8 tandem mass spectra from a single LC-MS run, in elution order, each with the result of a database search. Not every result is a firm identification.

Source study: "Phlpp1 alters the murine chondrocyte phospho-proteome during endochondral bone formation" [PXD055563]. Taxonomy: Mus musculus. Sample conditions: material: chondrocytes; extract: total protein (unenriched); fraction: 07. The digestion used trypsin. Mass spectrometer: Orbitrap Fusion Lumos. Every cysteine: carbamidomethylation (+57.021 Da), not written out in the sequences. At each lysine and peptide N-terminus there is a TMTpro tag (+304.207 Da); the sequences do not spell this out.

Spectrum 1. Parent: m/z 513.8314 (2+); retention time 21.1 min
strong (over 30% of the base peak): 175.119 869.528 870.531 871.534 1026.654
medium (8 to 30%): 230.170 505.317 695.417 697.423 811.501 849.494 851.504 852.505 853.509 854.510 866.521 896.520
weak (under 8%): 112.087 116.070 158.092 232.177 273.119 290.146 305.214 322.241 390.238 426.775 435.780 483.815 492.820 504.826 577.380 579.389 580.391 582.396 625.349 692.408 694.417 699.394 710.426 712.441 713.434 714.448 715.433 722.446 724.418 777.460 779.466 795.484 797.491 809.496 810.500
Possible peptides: no reliable match

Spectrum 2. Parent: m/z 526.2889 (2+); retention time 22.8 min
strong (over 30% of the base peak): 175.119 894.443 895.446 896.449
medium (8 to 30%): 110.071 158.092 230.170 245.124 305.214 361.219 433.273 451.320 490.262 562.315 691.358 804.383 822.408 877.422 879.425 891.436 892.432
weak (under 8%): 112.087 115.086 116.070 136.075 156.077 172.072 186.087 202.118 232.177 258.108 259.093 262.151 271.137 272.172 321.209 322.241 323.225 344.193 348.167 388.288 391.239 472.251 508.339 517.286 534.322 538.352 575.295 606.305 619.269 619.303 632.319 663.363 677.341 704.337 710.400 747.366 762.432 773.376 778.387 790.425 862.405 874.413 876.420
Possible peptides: {"GAEDLSR": "50%"}
Fragment matches:
y1 175.12
y2 262.15
y4 490.26
y5 619.30
b2 433.27
b3 562.32
b4 677.34
b5 790.43
y1-NH3 158.09
y2-NH3 245.12
y4-H2O 472.25
a3 534.32
a5 762.43
precursor-H2O++ 517.29
imm. R-NH3 112.09
tag ion 305.21

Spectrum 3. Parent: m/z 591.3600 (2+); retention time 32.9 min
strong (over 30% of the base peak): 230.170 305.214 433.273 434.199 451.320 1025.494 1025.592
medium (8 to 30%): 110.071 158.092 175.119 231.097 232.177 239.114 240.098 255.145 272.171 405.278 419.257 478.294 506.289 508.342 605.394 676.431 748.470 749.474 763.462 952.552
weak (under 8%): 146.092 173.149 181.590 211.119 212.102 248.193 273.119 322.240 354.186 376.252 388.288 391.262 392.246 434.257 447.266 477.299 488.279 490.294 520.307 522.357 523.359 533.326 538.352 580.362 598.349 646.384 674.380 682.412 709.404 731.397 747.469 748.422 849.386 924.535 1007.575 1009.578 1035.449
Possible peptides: no confident match

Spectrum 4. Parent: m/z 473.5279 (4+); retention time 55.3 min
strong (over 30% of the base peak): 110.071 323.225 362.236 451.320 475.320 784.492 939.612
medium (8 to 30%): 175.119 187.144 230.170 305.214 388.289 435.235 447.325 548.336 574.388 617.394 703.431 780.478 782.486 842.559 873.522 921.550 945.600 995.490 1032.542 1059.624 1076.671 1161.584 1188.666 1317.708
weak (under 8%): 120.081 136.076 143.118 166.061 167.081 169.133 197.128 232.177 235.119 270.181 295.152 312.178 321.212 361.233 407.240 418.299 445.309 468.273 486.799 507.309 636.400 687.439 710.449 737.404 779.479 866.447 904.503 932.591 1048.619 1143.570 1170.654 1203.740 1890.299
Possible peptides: unidentified

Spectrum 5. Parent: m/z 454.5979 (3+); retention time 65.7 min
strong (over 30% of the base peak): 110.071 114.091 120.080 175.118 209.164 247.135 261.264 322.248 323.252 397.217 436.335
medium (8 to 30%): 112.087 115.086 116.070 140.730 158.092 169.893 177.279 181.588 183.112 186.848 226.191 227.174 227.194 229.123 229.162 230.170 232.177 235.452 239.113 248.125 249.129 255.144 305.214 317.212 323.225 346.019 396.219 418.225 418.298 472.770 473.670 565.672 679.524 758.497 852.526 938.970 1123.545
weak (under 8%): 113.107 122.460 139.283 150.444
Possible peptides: none found

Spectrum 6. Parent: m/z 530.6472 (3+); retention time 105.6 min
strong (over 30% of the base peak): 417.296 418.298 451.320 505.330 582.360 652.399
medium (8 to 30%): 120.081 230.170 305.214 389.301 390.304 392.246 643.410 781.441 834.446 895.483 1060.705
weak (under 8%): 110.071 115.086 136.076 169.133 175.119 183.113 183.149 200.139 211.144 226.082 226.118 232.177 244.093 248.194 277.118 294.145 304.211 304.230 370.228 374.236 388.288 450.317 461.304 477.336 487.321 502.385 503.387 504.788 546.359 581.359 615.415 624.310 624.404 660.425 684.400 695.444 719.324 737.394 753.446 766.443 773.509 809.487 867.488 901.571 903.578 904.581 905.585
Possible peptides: {"SIFENLMK": "95%"}
Fragment matches:
y1 451.32
y2 582.36
y3 695.44
y4 809.49
b1 392.25
b2 505.33
b3 652.40
b4 781.44
b5 895.48
b2-H2O 487.32
a2 477.34
a3 624.40
a4 753.45
a5 867.49
internal EN-H2O 226.08
internal EN 244.09
internal FE 277.12
imm. F 120.08
tag ion 305.21

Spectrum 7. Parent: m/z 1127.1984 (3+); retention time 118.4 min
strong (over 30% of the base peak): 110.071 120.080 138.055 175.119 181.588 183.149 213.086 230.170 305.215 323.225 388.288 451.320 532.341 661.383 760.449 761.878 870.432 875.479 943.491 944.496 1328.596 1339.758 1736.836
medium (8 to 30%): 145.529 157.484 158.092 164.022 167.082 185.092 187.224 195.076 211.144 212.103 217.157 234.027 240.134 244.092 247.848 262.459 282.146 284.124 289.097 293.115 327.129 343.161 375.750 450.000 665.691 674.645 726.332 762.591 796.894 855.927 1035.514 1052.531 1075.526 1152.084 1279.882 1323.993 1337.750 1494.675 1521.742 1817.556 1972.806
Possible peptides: none found

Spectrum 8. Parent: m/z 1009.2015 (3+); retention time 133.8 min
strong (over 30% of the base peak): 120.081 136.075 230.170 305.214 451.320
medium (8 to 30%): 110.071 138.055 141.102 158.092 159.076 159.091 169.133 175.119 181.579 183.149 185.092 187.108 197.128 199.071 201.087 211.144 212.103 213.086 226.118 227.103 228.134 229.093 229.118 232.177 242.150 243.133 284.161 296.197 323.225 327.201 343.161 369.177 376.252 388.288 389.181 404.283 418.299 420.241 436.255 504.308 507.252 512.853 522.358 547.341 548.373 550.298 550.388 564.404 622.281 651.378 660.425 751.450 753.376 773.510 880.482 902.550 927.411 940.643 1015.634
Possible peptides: none found